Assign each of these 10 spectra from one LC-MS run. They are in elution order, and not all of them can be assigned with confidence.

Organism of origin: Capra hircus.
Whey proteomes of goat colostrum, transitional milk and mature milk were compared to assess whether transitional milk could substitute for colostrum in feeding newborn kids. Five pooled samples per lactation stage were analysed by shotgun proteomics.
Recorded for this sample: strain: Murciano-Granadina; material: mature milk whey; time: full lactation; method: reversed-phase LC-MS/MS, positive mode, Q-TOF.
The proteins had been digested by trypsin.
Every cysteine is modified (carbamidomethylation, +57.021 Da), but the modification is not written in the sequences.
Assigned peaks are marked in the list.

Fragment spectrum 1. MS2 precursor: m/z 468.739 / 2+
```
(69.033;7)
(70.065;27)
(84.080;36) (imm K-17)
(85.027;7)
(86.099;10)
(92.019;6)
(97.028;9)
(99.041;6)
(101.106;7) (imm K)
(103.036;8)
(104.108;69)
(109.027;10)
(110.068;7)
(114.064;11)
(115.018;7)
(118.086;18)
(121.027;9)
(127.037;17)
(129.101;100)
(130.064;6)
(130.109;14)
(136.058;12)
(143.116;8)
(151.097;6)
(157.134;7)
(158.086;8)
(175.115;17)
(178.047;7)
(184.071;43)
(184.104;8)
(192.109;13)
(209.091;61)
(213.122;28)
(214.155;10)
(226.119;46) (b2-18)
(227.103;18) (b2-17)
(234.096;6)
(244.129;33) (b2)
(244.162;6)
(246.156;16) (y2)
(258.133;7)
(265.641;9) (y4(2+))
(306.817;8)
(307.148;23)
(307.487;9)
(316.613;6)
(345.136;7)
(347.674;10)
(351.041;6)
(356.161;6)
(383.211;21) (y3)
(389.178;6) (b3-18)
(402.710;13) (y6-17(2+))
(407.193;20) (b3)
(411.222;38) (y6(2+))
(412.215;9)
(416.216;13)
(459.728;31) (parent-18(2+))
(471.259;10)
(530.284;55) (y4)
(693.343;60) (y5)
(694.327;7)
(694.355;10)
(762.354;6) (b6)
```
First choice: DKYFHAR [almost certain, 99%]
Modifications: none
Share of listed intensity explained: 37%
Termini: one end was not made by the enzyme

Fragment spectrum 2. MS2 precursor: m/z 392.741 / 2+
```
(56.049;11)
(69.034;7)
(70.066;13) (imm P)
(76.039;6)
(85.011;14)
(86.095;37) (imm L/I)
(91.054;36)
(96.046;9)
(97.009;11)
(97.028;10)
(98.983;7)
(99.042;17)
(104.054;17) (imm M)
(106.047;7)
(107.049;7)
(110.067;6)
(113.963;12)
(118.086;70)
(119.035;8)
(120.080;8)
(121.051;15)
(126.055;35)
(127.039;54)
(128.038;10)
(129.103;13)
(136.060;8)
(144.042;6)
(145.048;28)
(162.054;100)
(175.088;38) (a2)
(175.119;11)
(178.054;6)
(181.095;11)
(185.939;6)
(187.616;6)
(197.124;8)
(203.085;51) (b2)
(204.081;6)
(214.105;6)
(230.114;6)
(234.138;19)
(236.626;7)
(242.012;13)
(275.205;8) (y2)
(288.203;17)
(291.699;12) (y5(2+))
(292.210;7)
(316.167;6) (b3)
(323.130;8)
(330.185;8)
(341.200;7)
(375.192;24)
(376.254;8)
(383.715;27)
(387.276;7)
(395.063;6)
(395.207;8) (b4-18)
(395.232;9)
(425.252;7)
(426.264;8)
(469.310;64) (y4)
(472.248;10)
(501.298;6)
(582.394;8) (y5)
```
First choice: MAIPPKK [more likely than not, 70%]

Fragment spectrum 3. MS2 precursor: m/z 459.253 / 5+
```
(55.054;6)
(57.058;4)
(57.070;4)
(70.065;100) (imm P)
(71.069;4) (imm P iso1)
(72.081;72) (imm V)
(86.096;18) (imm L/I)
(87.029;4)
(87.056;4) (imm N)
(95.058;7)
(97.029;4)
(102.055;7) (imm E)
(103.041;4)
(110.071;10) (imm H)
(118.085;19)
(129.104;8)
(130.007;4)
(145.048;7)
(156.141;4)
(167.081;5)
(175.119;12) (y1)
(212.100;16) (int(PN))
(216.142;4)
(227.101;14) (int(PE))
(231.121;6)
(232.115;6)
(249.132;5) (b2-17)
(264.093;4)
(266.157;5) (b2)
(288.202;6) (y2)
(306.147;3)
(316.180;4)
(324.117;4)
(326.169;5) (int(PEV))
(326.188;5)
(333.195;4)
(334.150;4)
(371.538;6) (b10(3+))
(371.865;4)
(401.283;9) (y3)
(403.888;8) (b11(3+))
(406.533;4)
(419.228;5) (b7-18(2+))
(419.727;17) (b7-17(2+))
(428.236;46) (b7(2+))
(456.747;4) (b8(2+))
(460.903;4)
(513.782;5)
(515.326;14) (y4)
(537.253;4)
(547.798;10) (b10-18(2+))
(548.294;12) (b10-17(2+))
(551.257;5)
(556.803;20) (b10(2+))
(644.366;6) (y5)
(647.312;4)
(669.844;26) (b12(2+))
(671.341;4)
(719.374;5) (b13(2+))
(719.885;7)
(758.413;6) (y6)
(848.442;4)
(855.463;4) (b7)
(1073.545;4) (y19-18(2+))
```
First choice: KHPINHQGLSPEVPNENLLR [almost certain, 99%]
Modifications: none
Share of listed intensity explained: 74%
Termini: one end was not made by the enzyme

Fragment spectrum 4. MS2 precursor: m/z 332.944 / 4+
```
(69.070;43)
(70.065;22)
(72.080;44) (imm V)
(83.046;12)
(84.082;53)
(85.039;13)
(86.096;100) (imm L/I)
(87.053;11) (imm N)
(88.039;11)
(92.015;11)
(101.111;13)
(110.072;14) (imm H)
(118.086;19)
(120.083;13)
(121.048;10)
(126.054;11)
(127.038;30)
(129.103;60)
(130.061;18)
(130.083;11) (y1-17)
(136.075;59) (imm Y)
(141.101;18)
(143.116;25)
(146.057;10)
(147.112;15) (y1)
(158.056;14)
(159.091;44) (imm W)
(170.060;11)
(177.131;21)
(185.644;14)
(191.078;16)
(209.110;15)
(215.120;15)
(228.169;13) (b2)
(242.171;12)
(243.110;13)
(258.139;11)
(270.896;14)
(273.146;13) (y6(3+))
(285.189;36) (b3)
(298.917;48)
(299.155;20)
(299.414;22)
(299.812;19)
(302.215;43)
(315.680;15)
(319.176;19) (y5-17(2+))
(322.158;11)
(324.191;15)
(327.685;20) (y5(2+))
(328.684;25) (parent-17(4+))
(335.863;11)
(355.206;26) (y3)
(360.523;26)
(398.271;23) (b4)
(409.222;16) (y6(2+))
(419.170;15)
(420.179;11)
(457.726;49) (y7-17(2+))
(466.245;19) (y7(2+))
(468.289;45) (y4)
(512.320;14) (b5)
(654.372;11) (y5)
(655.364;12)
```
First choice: KVGINYWLAHK [almost certain, 99%]
Modifications: none
Share of listed intensity explained: 43%
Termini: one end was not made by the enzyme

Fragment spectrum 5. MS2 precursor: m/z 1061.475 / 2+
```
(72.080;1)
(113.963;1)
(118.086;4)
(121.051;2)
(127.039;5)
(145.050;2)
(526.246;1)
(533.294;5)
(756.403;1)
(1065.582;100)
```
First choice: none found

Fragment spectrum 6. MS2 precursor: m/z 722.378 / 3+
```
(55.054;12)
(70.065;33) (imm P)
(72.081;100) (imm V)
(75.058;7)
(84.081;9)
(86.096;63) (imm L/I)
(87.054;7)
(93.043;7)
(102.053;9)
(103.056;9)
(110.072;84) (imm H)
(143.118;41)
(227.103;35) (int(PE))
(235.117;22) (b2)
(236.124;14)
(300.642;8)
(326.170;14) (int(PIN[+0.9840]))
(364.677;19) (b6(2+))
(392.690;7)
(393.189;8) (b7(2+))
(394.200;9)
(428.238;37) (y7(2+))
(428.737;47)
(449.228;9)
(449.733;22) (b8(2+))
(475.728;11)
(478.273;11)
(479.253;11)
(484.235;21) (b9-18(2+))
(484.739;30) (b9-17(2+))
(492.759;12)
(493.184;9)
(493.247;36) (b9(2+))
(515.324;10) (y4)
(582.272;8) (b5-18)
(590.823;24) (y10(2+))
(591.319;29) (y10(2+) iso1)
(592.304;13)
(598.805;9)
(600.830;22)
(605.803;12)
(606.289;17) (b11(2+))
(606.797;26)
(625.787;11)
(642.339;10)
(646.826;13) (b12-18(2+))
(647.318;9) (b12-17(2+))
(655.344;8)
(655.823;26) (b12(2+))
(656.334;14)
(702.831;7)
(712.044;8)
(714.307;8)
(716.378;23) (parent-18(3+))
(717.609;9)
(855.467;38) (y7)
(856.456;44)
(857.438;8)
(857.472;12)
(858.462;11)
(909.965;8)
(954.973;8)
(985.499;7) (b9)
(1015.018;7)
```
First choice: HPIN[+0.9840]HQGLSPEVPNENLLR [about even, 60%]; else HPINHQ[+0.9840]GLSPEVPNENLLR [less likely, 10%]
Same sequence; the site is what is uncertain.

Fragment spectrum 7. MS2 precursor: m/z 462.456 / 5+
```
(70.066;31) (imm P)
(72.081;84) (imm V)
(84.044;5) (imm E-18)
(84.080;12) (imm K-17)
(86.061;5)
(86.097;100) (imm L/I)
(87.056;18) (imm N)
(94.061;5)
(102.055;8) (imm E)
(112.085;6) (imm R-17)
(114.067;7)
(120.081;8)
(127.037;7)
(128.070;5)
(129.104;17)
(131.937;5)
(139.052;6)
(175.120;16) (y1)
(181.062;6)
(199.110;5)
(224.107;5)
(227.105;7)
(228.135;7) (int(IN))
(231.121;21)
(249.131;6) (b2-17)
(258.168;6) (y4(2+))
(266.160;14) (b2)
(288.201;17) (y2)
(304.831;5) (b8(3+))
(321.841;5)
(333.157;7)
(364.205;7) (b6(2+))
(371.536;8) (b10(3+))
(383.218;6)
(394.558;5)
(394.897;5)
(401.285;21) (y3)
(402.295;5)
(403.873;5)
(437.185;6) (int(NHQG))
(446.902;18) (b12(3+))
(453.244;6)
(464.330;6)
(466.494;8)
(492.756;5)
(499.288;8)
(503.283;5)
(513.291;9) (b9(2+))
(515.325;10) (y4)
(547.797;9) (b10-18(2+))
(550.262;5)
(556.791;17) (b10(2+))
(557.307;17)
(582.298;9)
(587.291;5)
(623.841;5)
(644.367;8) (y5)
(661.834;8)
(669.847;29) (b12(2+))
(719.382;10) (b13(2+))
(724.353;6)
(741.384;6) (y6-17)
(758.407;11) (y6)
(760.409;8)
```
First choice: KHPINHQGLSPEVLNENLLR [almost certain, 99%]
Modifications: none
Share of listed intensity explained: 67%
Termini: one end was not made by the enzyme

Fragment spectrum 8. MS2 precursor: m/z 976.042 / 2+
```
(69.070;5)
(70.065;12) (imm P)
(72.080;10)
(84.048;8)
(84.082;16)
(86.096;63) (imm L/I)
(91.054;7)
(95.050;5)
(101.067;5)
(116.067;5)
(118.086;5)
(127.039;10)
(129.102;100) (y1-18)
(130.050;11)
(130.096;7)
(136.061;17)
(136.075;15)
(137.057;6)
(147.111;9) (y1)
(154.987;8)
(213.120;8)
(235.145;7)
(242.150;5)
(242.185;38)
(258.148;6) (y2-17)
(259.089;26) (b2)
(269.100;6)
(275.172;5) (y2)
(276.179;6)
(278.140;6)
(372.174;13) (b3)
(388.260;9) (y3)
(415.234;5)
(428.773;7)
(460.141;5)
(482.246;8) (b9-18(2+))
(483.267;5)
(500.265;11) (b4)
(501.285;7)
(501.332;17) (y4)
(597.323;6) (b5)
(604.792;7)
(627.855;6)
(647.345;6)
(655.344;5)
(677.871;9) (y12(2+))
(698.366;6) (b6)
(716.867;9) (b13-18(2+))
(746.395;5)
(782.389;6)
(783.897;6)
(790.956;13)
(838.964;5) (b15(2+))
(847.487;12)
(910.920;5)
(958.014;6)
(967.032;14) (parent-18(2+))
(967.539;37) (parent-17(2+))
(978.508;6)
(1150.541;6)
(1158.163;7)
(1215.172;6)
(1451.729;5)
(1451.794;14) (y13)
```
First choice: EELKPTPEGNLEILLQK [almost certain, 99%]
Modifications: none
Share of listed intensity explained: 52%
Termini: one end was not made by the enzyme

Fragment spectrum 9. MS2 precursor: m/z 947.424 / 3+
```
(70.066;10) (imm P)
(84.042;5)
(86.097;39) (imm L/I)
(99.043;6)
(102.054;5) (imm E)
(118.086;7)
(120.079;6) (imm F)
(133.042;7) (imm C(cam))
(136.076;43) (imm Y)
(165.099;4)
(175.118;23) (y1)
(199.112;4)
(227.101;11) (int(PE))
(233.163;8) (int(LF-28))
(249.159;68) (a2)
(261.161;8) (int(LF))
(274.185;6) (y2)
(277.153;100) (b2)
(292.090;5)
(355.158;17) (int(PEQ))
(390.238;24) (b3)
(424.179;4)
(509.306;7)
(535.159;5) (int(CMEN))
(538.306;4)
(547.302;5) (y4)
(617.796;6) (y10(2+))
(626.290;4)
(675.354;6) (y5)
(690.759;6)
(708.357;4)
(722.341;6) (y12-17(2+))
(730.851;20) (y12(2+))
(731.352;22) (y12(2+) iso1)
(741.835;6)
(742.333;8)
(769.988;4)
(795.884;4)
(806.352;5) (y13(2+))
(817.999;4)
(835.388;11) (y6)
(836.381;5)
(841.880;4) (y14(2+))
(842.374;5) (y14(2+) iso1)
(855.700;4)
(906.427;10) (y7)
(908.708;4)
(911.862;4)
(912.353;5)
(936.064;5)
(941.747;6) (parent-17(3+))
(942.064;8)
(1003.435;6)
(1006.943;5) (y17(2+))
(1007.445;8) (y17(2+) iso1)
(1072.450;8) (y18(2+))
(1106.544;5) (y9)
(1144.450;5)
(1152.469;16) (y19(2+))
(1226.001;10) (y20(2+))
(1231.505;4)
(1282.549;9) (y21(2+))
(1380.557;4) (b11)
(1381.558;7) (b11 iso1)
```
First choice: YLLFCMENSAEPEQSLACQCLVR plus a sodium ion in place of a proton (+21.982 Da), site not determined [highly likely, 90%]

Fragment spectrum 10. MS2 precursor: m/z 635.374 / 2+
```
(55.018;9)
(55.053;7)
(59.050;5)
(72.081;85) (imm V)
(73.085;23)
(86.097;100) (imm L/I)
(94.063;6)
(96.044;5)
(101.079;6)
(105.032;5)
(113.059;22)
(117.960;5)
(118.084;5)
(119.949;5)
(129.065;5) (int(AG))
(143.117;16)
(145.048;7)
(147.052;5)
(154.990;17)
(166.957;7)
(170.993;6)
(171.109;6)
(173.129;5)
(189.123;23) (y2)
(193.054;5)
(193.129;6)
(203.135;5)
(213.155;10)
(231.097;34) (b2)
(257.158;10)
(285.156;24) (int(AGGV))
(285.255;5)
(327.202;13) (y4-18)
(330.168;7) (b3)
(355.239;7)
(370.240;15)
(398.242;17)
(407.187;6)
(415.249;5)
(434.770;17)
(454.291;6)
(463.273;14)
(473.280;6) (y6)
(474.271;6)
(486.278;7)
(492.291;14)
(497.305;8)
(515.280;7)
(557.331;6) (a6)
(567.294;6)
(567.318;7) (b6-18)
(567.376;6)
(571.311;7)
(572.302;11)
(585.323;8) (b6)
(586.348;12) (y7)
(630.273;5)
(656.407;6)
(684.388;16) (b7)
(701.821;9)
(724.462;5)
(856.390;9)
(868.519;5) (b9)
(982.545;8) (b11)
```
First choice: TEVLAAVIAGGVIG [almost certain, 99%]
Modifications: none
Share of listed intensity explained: 47%
Termini: one end was not made by the enzyme